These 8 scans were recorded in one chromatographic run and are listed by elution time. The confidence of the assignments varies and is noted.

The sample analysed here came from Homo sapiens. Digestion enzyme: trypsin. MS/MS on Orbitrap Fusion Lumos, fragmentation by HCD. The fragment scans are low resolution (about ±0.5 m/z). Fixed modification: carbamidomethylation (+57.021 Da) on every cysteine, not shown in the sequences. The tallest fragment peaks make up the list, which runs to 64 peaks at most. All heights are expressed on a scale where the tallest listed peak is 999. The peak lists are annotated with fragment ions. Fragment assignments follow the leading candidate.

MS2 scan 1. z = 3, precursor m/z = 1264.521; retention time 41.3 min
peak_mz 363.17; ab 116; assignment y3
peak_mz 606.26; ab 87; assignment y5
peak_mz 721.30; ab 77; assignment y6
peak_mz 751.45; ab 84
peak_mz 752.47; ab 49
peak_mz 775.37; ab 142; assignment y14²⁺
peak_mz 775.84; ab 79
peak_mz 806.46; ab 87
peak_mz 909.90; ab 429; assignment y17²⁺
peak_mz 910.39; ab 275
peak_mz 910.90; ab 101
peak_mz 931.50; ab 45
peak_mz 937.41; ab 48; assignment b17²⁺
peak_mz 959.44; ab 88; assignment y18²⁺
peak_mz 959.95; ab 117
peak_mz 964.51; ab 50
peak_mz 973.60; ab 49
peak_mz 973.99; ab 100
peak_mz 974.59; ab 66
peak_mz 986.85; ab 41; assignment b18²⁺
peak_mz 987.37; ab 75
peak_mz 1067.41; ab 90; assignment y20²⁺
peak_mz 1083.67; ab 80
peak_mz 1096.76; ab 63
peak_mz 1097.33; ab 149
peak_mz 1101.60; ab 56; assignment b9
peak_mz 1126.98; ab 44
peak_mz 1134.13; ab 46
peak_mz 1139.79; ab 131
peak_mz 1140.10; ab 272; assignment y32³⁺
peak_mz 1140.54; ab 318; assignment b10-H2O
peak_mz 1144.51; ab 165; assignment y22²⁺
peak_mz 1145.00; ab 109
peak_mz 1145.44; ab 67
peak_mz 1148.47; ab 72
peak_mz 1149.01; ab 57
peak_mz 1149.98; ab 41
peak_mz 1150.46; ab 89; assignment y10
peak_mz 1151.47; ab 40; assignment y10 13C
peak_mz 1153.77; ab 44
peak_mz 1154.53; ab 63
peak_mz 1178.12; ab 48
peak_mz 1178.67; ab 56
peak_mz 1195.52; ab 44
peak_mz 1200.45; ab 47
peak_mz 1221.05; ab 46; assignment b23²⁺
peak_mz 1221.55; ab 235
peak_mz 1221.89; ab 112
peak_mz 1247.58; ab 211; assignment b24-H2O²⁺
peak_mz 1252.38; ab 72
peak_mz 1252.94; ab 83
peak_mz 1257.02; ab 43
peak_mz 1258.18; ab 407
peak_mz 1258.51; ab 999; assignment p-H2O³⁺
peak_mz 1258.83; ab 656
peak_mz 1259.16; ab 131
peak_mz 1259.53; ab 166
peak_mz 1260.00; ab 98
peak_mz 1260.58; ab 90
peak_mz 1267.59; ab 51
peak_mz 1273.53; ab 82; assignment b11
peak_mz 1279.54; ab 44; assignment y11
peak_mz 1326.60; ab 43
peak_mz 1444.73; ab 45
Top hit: EEDEPEERSGDETPGSEVPGDKAAEEQGDDQDSEK isolated at M+1 [possible, 40%]

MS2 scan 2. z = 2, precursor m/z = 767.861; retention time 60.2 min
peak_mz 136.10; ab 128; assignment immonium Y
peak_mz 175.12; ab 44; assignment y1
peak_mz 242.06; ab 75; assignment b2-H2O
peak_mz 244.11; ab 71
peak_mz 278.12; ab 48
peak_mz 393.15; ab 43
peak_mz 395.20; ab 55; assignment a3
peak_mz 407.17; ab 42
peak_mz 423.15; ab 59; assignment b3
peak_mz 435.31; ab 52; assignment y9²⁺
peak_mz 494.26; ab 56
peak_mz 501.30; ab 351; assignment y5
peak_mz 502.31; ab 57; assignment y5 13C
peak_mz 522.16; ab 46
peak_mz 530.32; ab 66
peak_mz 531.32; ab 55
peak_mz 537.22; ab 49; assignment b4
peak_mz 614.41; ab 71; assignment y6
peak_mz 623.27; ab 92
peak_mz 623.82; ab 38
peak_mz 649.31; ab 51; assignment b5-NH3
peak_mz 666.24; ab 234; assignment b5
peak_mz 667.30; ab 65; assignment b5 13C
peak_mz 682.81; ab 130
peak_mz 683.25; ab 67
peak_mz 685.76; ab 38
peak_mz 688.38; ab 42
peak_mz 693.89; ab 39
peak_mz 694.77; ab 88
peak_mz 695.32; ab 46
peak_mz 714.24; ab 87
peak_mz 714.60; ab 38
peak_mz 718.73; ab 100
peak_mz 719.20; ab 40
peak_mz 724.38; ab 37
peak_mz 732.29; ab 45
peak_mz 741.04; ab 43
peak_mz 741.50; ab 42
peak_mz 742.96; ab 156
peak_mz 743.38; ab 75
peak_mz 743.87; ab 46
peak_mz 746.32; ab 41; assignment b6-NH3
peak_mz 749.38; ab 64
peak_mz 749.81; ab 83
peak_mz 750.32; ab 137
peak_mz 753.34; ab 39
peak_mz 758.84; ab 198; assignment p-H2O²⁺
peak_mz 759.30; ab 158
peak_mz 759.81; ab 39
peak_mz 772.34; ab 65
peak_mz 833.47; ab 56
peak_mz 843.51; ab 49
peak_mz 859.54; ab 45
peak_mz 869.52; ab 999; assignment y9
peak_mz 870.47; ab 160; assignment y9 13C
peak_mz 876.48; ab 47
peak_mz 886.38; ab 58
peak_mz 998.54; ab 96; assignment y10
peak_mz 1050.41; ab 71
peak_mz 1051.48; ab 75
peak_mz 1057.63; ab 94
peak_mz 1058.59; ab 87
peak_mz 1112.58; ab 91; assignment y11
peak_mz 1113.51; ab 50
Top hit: (carb)-TDYNEPGTIPSAAR [probable, 85%]

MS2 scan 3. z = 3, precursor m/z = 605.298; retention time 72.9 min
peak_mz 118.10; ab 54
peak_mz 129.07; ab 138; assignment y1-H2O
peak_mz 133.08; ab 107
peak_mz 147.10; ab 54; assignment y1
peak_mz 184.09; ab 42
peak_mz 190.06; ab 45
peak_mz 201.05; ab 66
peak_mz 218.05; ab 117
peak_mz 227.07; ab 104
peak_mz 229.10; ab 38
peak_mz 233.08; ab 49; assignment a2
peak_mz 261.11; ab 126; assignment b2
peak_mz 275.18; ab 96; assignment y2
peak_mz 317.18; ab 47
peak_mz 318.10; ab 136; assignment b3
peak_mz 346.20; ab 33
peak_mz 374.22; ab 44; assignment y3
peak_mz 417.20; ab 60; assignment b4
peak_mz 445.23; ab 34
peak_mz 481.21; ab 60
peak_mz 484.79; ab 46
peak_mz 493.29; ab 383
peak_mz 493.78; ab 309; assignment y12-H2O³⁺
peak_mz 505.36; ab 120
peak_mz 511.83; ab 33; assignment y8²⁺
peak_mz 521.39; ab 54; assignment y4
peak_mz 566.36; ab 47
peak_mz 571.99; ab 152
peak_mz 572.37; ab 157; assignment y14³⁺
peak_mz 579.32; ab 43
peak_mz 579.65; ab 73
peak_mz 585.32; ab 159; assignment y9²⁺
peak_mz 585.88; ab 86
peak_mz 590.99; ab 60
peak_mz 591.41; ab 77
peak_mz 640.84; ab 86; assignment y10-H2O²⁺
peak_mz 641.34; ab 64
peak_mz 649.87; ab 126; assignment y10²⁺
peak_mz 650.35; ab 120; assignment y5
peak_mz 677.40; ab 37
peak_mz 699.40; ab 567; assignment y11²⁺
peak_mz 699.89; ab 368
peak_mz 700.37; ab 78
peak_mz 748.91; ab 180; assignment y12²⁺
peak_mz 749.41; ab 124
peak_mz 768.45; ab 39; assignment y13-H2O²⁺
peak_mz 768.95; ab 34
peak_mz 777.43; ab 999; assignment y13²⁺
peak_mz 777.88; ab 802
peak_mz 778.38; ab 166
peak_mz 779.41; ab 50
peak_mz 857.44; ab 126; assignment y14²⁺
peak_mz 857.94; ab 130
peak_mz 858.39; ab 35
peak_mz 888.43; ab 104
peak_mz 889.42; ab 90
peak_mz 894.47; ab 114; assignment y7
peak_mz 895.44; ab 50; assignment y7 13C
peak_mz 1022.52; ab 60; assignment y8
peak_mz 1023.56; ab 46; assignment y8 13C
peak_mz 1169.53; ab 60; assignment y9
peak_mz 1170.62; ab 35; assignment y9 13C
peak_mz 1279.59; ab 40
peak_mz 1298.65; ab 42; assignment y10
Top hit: (carb)-GCGVVEFKDEEFVKK [probable, 85%]

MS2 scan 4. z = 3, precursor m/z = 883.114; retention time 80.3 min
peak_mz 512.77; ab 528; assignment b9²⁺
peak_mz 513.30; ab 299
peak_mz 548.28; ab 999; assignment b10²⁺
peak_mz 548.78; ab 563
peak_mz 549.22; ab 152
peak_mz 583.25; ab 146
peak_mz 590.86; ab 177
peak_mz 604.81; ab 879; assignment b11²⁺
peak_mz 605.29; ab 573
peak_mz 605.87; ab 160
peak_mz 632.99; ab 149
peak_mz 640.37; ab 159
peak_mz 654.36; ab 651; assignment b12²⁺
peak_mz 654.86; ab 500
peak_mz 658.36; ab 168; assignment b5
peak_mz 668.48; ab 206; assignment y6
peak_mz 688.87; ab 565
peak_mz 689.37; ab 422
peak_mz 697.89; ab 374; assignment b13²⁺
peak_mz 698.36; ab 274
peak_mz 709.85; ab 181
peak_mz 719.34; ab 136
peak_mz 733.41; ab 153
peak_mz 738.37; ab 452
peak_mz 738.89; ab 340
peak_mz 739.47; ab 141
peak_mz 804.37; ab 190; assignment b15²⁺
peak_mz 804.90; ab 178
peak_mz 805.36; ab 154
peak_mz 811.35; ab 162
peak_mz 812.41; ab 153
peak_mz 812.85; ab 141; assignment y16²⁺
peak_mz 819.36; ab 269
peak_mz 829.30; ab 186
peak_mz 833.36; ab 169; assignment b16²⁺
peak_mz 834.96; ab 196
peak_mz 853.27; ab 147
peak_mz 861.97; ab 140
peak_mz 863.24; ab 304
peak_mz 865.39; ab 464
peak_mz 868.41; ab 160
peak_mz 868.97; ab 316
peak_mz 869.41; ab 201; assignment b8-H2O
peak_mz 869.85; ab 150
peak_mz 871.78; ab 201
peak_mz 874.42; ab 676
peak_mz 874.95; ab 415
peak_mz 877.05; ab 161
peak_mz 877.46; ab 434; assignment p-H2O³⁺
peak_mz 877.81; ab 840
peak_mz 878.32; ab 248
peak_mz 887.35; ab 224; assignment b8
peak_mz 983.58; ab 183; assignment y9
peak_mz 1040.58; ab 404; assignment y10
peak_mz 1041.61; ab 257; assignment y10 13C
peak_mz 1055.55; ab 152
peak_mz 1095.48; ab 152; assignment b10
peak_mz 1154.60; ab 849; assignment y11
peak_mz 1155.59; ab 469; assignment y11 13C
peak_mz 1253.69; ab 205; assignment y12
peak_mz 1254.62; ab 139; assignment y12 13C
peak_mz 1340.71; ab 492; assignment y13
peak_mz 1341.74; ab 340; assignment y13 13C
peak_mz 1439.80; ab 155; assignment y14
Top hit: (carb)-FNSHESAAHAIVSVNGTTIEGHVVK [unlikely, 35%]

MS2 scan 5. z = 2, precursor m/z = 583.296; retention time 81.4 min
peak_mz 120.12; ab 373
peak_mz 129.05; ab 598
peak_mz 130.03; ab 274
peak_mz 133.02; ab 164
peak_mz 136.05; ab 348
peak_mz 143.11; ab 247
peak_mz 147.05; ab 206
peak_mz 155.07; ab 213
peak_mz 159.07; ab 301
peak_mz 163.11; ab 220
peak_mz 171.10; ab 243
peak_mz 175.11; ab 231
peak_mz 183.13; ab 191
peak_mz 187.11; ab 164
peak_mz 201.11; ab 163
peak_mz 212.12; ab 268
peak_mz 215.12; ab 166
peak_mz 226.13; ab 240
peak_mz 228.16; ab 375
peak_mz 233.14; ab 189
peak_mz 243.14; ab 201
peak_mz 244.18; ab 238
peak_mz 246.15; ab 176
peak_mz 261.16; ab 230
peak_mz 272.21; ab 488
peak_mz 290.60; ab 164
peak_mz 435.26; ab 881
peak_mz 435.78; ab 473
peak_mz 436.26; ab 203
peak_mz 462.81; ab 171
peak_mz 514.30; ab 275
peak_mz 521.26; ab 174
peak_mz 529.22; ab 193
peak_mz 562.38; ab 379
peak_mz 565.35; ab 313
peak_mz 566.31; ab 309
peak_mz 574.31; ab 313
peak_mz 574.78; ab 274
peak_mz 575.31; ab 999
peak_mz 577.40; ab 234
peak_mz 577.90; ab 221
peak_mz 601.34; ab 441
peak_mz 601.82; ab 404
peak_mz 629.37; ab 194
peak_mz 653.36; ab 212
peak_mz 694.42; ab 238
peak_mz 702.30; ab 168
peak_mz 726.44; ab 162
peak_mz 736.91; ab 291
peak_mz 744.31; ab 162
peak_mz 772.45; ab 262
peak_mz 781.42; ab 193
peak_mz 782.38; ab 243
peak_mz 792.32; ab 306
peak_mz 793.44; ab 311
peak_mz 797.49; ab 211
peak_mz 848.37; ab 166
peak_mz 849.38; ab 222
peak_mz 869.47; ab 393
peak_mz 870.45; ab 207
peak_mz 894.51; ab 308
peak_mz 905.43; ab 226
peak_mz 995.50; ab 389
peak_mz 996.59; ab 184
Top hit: unidentified

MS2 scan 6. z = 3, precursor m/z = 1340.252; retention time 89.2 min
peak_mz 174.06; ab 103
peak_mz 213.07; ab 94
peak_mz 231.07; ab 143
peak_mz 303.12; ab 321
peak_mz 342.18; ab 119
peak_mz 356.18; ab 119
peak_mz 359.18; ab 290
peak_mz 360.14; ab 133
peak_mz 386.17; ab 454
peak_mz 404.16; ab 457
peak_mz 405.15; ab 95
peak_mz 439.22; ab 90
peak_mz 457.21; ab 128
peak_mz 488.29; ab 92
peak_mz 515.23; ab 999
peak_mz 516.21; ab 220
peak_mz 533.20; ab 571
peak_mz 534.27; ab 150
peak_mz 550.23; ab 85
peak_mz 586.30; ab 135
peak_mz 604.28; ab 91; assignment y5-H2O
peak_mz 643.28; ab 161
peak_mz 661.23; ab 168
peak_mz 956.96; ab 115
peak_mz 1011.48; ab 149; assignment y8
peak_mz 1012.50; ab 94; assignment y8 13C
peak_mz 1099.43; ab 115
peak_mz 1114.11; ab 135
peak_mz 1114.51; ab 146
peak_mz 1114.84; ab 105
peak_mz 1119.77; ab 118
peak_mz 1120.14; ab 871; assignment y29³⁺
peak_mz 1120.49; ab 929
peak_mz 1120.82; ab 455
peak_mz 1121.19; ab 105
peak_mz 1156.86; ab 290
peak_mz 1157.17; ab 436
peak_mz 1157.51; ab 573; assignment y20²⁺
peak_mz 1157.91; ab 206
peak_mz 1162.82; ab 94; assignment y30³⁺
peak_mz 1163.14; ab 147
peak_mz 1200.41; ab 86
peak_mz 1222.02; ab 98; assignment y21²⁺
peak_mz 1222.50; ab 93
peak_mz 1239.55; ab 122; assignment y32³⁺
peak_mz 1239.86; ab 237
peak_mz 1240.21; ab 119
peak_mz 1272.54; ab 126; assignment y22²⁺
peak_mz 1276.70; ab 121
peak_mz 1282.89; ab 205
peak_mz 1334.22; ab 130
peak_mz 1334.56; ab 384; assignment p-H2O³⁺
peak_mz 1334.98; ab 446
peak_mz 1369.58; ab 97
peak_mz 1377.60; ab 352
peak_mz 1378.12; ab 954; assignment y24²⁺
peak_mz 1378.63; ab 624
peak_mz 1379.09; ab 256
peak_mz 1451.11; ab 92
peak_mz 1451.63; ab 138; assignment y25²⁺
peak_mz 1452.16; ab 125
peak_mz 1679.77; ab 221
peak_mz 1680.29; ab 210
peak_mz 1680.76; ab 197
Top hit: (carb)-METEQPEETFPNTETNGEFGKRPAEDMEEEQAFK [unlikely, 35%]

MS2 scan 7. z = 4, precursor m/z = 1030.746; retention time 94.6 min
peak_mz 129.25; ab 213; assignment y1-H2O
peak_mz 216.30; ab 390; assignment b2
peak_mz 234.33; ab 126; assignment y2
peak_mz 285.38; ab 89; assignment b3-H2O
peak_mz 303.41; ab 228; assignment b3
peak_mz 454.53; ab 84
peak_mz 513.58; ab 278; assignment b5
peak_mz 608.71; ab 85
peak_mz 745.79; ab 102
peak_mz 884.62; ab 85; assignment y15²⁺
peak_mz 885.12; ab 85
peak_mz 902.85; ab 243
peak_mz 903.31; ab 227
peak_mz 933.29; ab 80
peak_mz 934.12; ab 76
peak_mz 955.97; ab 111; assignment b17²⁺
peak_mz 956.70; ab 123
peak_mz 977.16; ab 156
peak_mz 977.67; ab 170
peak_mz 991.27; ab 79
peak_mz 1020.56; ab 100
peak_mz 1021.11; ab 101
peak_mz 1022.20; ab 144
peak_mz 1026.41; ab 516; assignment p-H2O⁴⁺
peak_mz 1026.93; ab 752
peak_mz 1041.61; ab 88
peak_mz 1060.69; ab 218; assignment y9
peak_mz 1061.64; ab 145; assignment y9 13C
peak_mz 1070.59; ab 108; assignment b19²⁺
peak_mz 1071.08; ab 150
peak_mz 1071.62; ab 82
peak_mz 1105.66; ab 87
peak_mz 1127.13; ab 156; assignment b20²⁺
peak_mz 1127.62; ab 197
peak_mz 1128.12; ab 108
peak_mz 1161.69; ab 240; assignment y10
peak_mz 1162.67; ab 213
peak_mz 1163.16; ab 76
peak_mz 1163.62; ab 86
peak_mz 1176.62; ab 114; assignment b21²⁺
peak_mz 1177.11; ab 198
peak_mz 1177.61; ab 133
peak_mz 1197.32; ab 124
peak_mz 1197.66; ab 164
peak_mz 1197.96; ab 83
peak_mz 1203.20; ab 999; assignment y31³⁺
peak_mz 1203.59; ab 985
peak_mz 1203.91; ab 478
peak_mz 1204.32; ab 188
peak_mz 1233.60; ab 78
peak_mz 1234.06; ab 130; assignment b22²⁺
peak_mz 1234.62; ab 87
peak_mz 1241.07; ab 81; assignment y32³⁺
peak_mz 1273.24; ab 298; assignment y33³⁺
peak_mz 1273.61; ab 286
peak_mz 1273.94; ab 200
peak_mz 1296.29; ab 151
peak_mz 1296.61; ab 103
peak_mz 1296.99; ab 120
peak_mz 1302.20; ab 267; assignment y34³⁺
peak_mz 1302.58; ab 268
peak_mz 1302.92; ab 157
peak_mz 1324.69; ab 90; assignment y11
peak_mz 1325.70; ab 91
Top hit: SKSPLPPEEEAKDEEEDQTLVNLDTYTSDLHFQVSK isolated at M+1 [likely, 75%]; else SKSPLPPEEEAKDEEEDQTLVN(deam)LDTYTSDLHFQVSK [unlikely, 5%]
A deamidated peptide is hard to tell from a heavier isotope of the unmodified one.

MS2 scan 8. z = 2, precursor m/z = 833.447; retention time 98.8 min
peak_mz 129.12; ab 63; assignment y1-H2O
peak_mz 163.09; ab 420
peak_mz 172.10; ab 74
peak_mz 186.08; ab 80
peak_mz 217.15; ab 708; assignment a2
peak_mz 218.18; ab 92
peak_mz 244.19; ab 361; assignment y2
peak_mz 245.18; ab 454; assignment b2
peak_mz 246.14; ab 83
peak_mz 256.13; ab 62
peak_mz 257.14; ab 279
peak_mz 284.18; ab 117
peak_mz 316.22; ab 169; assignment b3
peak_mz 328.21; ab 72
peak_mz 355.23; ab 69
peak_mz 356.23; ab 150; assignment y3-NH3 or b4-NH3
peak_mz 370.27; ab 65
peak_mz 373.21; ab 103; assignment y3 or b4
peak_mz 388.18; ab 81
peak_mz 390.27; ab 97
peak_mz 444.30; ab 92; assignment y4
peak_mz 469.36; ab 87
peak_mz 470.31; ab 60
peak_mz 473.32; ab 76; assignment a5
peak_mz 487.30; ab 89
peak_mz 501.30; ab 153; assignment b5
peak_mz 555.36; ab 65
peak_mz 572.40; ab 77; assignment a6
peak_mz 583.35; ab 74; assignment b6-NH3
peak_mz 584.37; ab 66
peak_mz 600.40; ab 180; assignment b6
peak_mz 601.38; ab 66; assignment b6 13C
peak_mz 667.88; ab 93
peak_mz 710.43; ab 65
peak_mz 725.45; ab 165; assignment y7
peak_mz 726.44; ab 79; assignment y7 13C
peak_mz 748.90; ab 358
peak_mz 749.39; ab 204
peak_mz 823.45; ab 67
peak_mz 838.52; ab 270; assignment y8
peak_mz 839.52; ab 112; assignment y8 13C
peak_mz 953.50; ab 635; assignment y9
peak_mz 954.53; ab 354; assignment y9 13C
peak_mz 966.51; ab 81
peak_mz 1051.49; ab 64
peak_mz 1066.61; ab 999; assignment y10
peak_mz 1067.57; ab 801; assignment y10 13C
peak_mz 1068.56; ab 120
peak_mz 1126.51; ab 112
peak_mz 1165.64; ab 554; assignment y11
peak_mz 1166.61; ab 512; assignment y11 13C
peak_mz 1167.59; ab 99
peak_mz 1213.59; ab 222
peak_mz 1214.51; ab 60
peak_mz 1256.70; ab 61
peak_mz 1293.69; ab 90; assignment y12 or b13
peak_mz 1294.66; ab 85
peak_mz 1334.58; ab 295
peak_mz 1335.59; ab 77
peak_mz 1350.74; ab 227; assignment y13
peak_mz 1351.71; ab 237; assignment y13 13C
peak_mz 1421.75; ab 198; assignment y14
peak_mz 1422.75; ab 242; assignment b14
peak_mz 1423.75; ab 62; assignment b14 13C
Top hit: MIAGQVLDIN(-nh3)LAAEPK [likely, 70%]